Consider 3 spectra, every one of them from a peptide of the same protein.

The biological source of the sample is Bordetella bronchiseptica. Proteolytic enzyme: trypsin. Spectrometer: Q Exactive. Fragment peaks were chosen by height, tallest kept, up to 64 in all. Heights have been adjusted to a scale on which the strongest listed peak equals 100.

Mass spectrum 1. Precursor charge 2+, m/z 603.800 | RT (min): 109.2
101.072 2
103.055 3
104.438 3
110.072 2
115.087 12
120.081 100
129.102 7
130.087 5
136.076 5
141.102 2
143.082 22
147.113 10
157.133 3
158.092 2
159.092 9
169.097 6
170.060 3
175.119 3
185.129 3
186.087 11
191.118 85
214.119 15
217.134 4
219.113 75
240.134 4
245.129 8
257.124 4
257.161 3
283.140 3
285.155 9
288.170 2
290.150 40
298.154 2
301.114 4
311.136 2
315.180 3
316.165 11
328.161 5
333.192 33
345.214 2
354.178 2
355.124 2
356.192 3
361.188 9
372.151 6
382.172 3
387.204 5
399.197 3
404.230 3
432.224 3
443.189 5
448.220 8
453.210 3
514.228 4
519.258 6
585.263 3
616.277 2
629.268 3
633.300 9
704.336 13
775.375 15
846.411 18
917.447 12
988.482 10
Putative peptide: AFAAAAANADWK
Certainty: 0.99
Peak identities: imm. F 120.081; a2 191.118; b2 219.113; b3 290.150; y2 333.192; internal AA 143.082; y8 846.411; y7 775.375; internal AAA 214.119; y6 704.336; y9 917.447; internal AA-CO 115.087; y2-NH3 316.165; internal AN 186.087; y10 988.482; y1 147.113; internal AAAA 285.155; imm. W 159.092; y5 633.300; b4 361.188; y3 448.220; y1-H2O 129.102; y4 519.258; internal ANAD 372.151; y1-NH3 130.087; internal AAAN 328.161; internal AAN 257.124; internal NAD 301.114; y2-H2O 315.180; a5 404.230; b5 432.224; internal AN-CO 158.092; y5-NH3 616.277

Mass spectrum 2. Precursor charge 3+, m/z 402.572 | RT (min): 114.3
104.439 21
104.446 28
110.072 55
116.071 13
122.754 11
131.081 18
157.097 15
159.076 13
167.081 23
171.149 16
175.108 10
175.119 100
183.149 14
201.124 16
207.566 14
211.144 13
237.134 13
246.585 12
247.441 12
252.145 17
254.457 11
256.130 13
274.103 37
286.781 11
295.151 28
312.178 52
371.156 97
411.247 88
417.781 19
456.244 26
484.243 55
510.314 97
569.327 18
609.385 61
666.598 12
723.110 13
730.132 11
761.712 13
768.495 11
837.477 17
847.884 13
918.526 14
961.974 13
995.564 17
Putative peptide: LPSADIVVVHR
Certainty: 0.99
Peak identities: y1 175.119; internal PSAD 371.156; y4 510.314; y3 411.247; y5 609.385; b5 484.243; imm. H 110.072; y2 312.178; internal SAD 274.103; y2-NH3 295.151; a5 456.244; internal SA-CO 131.081; y9 995.564; a2 183.149; internal VH 237.134; internal SA 159.076; internal PSA 256.130; b2 211.144

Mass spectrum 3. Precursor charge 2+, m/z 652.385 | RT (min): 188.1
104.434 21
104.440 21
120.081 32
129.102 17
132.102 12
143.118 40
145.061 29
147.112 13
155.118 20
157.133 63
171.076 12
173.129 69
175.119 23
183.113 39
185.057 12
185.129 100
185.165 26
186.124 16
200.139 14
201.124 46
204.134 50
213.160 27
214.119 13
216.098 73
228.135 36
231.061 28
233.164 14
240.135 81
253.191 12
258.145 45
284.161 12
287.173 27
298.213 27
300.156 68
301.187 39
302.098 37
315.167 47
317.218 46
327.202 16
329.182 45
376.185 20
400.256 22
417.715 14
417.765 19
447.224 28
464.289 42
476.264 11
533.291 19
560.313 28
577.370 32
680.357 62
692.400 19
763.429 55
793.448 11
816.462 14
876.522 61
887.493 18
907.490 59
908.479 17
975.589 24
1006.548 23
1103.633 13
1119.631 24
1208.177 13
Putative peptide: LSGAVLADIFLGK
Certainty: 0.99
Peak identities: b3-H2O 240.135; internal SGA 216.098; a2 173.129; internal LAD 300.156; y8 876.522; y7 763.429; y2 204.134; internal SGAV 315.167; b2 201.124; y3 317.218; b4 329.182; b3 258.145; y4 464.289; b2-H2O 183.113; a4 301.187; internal GAV 228.135; imm. F 120.081; y5 577.370; internal ADIF 447.224; y9 975.589; internal DIF 376.185; y6 692.400; y1-H2O 129.102; y2-H2O 186.124; y11 1103.633; y1 147.112

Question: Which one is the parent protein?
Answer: Phosphate-binding protein PstS (pstS, A0ABR4RAZ4).

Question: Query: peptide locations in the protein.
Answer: LSGAVLADIFLGK (118-130), LPSADIVVVHR (148-158), AFAAAAANADWK (246-257).

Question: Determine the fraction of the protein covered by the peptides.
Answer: In residues: 36 of 346, or 10%.